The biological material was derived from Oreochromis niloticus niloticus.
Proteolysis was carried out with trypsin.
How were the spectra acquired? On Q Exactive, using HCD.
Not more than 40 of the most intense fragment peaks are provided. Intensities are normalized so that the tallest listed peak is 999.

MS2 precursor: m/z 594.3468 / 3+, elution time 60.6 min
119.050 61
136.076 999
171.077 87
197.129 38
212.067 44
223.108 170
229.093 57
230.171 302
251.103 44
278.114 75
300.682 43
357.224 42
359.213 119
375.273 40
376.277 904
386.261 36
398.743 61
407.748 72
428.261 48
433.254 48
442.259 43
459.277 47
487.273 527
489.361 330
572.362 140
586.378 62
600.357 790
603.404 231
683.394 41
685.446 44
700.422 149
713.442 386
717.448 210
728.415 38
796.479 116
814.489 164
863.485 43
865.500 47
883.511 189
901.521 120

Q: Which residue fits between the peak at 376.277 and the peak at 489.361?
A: That is a gap of 113.084, so it matches leucine or isoleucine (L/I) (residue mass 113.084).

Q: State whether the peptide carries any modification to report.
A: Yes, a TMT 6/10/11-plex tag on the N-terminus and a TMT 6/10/11-plex tag on K11.

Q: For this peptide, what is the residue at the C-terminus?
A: K, lysine.

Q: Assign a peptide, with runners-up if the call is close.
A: (tmt)-EQLLTSYNNLK(tmt) [almost certain]

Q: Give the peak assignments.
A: 136.076 imm(Y) | 223.108 int(SY-CO) | 229.093 int(NN) | 230.171 intact tag | 251.103 int(SY) | 278.114 int(YN) | 359.213 b1 | 376.277 y1 | 459.277 a2 | 487.273 b2 | 489.361 y2 | 572.362 a3 | 586.378 y3-NH3 | 600.357 b3 | 603.404 y3 | 685.446 a4 | 700.422 y4-NH3 | 713.442 b4 | 717.448 y4 | 796.479 b5-H2O | 814.489 b5 | 863.485 y5-NH3 | 883.511 b6-H2O | 901.521 b6

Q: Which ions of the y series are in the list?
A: y1, y2, y3 and y4.